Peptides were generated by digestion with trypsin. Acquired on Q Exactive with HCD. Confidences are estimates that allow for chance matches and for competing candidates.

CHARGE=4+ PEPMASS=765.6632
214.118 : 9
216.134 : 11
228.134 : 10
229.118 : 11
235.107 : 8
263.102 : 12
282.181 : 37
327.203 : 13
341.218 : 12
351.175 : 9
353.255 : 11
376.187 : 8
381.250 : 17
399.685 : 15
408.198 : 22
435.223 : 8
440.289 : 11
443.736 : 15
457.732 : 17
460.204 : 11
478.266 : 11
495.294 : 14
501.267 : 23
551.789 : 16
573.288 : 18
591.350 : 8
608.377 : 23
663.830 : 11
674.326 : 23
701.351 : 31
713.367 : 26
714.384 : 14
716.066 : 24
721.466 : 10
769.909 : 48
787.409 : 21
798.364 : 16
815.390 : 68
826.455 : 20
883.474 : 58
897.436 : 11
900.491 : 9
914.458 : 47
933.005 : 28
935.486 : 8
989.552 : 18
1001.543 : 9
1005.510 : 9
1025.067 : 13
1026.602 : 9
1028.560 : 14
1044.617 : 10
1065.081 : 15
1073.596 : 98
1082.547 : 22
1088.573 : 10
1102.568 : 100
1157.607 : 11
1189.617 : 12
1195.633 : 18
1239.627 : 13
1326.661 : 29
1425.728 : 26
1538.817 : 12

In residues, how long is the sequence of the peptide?
Residues: 28.

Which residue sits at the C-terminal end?
Lysine [K].

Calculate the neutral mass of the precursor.
3058.624 Da, calculated as (m/z − 1.00728) × 4.

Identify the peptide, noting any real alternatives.
1) SKEDIQNVPALVNLIVSHPGAYNGPWLK (99%)

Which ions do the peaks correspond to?
y10 (1102.568), y20^2 (1073.596), b7 (815.390), y16^2 (883.474), y14^2 (769.909), b8 (914.458), int. PAL (282.181), b6 (701.351), y12 (1326.661), y17^2 (933.005), y13^2 (713.367), y13 (1425.728), y20^3 (716.066), int. PALVNL (608.377), b10 (1082.547), b7^2 (408.198), y15^2 (826.455), b11 (1195.633), y18^2 (989.552), b5 (573.288), b8^2 (457.732), int. VPAL (381.250), y10^2 (551.789), b7-NH3 (798.364), b7-NH3^2 (399.685), y20-NH3^2 (1065.081), int. PALVN (495.294), y19^2 (1025.067), y11 (1239.627), int. LVN (327.203), int. NLI (341.218), y14 (1538.817), b2 (216.134), int. DI (229.118), b4 (460.204), int. LVNL (440.289), b8-NH3 (897.436), y12^2 (663.830), int. NL (228.134), b6^2 (351.175), y9 (1005.510), int. NV (214.118), int. AY (235.107)

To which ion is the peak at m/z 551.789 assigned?
For m/z 551.789, the assignment is y10^2: the last 10 residues (PGAYNGPWLK), charge 2+.

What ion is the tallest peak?
Peak at m/z 1102.568, assigned y10: the last 10 residues (PGAYNGPWLK), charge 1+.

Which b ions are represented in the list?
b2, b4, b5, b6, b7, b8, b10 and b11.

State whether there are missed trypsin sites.
No cut occurred after K2, so the count is 1.